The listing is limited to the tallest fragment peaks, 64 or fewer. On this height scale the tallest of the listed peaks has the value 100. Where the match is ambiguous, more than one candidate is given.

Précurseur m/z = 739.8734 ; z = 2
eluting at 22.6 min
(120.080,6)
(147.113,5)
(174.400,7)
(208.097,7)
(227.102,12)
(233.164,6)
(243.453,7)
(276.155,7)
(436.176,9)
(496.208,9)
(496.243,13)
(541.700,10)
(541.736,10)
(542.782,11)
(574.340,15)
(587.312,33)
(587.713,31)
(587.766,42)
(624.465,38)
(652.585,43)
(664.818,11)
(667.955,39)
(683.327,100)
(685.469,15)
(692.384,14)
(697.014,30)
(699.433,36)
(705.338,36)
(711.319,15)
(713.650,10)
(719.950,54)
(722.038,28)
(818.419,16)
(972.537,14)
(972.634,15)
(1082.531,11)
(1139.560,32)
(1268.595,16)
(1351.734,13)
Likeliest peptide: IPEGTYISNVEEK (0.99)
Precursor mass error: +1.5 ppm
Bonds covered: 8 of 12
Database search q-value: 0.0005
Measured neutral mass: 1477.732 Da
Stretches of unproven order: T5-Y6, S8-E11
Annotated peaks: 147.113 -> y1, 276.155 -> y2, 705.338 -> y6, 818.419 -> y7, 1082.531 -> y9, 1139.560 -> y10, 1268.595 -> y11, 683.327 -> y12++

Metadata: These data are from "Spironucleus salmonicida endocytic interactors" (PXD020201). The sample was sourced from Spironucleus salmonicida. The study looks at the endocytic system of Giardia lamblia and related metamonads, including clathrin heavy chain (CHC) and light chain across lineages. For Spironucleus salmonicida, HA-tagged CHC interactors were identified by native (non-cross-linked) co-immunoprecipitation, with co-IPs from non-transgenic wild-type parasites as controls. Proteolysis: trypsin. The instrument in this experiment was Orbitrap Fusion Lumos.